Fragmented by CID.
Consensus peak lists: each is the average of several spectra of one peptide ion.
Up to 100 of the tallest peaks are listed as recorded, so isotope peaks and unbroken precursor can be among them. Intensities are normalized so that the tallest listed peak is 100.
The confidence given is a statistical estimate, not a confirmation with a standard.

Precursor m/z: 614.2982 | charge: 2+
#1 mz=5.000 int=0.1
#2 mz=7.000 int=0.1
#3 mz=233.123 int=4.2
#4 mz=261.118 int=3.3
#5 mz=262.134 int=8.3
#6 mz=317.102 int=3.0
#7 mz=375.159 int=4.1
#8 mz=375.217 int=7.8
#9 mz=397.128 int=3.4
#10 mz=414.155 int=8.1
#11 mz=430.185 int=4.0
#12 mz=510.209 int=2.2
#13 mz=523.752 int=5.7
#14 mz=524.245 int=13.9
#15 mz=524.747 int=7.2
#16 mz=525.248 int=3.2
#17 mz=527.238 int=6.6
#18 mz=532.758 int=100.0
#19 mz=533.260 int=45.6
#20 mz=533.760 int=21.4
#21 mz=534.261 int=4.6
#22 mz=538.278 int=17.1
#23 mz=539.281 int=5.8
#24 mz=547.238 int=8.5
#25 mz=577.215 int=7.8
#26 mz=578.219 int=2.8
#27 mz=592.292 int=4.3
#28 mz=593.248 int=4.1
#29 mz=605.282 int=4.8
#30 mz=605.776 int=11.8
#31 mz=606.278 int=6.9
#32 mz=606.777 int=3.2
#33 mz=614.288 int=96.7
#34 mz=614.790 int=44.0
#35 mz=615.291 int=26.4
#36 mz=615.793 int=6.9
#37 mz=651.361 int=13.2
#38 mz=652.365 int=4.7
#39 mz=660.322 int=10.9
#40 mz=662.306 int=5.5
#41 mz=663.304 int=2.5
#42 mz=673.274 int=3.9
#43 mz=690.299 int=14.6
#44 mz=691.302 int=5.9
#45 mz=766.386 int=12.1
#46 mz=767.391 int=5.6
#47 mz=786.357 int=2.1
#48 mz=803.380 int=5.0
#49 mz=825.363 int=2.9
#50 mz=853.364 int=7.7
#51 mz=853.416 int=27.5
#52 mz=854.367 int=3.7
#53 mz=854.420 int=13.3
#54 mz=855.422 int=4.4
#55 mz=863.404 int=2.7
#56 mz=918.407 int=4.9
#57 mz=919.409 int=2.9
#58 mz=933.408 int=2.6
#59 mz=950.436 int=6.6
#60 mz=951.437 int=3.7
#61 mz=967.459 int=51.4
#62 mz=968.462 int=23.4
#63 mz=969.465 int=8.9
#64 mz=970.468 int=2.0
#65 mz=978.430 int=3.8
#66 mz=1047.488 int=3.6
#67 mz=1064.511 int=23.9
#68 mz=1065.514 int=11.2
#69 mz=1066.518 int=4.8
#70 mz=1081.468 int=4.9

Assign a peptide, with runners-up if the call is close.
YPNSDIYLDK
Reliability: 0.99
Close rivals: none in contention

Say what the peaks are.
a2 = 233.123, b2 = 261.118, y2 = 262.134, internal NSD = 317.102, b3 = 375.159, y3 = 375.217, internal PNSD = 414.155, internal NSDI = 430.185, y9-H2O++ = 523.752, y9-NH3++ = 524.245, y9-NH3++ isotope = 524.747, y9-NH3++ 2nd isotope = 525.248, internal PNSDI = 527.238, y9++ = 532.758, y9++ isotope = 533.260, y9++ 2nd isotope = 533.760, y9++ 3rd isotope = 534.261, y4 = 538.278, y4 isotope = 539.281, b5 = 577.215, b5 isotope = 578.219, p-H2O++ = 605.282, p-NH3++ = 605.776, p-NH3++ isotope = 606.278, p-NH3++ 2nd isotope = 606.777, p++ = 614.288, p++ isotope = 614.790, p++ 2nd isotope = 615.291, p++ 3rd isotope = 615.793, y5 = 651.361, y5 isotope = 652.365, a6 = 662.306, a6 isotope = 663.304, b6-NH3 = 673.274, b6 = 690.299, b6 isotope = 691.302, y6 = 766.386, y6 isotope = 767.391, a7 = 825.363, b7 = 853.364, y7 = 853.416, b7 isotope = 854.367, y7 isotope = 854.420, y7 2nd isotope = 855.422, y8-NH3 = 950.436, y8-NH3 isotope = 951.437, y8 = 967.459, y8 isotope = 968.462, y8 2nd isotope = 969.465, y8 3rd isotope = 970.468, y9-NH3 = 1047.488, y9 = 1064.511, y9 isotope = 1065.514, y9 2nd isotope = 1066.518, b9 = 1081.468

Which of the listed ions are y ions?
y2, y3, y4, y5, y6, y7, y8 and y9.

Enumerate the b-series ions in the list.
b2, b3, b5, b6, b7 and b9.

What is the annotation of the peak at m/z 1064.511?
The ion observed at m/z 1064.511 is y9. It represents the last 9 residues (PNSDIYLDK), charge 1+.

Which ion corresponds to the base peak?
Identity of m/z 532.758: y9++ - the last 9 residues (PNSDIYLDK), charge 2+.